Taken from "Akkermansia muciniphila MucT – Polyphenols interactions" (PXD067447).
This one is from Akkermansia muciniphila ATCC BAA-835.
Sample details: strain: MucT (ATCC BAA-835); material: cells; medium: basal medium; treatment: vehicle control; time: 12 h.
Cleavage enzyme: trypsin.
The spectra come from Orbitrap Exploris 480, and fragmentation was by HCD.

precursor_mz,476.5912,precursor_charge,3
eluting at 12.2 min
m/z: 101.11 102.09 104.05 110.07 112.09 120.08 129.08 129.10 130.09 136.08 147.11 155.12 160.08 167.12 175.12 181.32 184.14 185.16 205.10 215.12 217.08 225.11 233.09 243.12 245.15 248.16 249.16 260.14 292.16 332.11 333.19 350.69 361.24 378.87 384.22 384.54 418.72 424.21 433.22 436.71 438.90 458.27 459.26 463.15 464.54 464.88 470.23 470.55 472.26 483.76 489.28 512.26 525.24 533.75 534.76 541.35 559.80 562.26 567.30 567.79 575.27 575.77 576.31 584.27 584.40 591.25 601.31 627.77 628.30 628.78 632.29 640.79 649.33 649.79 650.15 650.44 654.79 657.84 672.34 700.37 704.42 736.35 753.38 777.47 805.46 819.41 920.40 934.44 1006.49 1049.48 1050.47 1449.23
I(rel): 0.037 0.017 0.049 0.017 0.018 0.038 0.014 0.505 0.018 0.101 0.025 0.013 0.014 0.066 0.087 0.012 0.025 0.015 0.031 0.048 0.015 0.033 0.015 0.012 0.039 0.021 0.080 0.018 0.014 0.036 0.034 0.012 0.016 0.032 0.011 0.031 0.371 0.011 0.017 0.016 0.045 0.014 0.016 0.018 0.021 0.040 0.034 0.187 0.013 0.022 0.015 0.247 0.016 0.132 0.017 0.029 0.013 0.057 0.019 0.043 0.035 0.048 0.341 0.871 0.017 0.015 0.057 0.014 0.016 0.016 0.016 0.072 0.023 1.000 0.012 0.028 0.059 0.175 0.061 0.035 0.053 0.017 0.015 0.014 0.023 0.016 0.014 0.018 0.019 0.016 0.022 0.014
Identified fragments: 175.12 y1 | 753.38 y6 | 483.76 y8++ | 512.26 y9++ | 384.54 y10+++ | 657.84 y11++ | 438.90 y11+++ | 576.31 b5 | 736.35 y6-NH3 | 1006.49 y9-NH3 | 567.79 y10-NH3++ | 649.33 y11-NH3++ | 249.16 a2 | 101.11 immonium K | 104.05 immonium M | 112.09 immonium R-NH3 | 136.08 immonium Y
Suggested sequence: LYKGNVMYAGRR
Conf.: 99%
Modifications: none; Chemical formula: C63H102N20O16S; Theoretical neutral mass: 1426.7503 Da; Intensity explained: 22%; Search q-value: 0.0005; Protein: Argininosuccinate synthase (argG, B2UP27); Protein positions: 370-381; Taxon: Akkermansia muciniphila; Order not shown by the fragments: M7-R11